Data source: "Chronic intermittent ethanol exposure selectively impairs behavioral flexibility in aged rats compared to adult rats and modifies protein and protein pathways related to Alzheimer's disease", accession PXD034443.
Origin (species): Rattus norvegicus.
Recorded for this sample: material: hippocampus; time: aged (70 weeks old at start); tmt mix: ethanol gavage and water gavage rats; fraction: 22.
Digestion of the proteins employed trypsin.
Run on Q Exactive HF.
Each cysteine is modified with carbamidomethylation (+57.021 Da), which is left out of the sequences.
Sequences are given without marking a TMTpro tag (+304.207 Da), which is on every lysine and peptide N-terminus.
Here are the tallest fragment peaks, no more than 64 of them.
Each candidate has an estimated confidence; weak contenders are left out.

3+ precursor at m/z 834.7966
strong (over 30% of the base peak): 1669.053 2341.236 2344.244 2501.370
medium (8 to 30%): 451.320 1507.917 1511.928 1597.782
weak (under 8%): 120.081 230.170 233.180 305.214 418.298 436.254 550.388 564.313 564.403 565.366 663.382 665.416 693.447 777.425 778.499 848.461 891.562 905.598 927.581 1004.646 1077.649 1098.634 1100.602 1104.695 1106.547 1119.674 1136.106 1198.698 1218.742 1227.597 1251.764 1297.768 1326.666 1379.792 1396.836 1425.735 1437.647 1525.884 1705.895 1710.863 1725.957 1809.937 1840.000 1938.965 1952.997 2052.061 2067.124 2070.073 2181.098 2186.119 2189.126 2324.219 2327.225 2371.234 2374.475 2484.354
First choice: no peptide assigned
Observed mass: 2501.368 Da